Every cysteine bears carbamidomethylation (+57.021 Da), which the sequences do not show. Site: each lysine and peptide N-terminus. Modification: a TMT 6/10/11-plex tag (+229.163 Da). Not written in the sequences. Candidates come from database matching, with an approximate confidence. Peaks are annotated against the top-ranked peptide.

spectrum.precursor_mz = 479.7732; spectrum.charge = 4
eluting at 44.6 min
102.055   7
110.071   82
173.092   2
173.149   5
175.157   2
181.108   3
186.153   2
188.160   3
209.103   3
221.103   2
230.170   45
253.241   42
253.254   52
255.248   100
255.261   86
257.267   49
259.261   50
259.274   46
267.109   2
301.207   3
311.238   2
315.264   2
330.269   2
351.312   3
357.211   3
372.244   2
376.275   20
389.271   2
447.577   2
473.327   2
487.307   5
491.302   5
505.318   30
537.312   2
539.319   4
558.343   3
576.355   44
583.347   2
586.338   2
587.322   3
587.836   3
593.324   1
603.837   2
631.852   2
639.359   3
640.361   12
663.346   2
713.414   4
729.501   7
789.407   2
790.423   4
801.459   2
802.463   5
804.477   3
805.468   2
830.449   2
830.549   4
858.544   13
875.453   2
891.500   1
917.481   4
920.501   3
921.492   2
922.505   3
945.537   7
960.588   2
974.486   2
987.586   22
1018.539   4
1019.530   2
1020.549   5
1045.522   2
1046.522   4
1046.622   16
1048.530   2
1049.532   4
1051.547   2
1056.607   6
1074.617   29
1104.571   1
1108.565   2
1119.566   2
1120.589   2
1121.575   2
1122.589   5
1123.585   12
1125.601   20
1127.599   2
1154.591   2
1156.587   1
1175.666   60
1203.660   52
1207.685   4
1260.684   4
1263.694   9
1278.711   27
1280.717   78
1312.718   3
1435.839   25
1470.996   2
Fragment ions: {"y1 +K": 376.275, "y2 +E": 505.318, "y3 +A": 576.355, "y4 +H": 713.414, "y4++": 357.211, "b1 +A": 301.207, "b2 +A": 372.244, "b3 +K": 729.501, "b4 +E": 858.544, "b5 +E": 987.586, "b6 +S": 1074.617, "b7 +E": 1203.660, "b8+++ +H": 447.577, "y2-H2O": 487.307, "y3-H2O": 558.343, "b6-H2O": 1056.607, "b7-H2O++": 593.324, "a4": 830.549, "a6": 1046.622, "a7": 1175.666, "prec+++": 639.359, "imm(E)": 102.055, "imm(H)": 110.071, "whole tag": 230.170}
Assignment: AAKEESEHAEK [confident]
Mods: only the fixed ones
Formula: C74[13C]12H141N18[15N]3O27
Share of listed intensity explained: 37%
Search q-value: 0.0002
Protein: Ferritin (MGAL_10B061171, A0A8B6GDF2)
Protein positions: 73-83
Taxon: Mytilus galloprovincialis

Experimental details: The sample was prepared from Mytilus galloprovincialis. Recorded for this sample: material: oocytes; multiplexed conditions: seawater control, DMSO 1.5 M, ethylene glycol 1.5 M, each cryoprotectant with flash freezing or monitored slow freezing; fraction: 3. Protease used: trypsin. The mass spectrometer used for acquisition was LTQ Orbitrap Elite.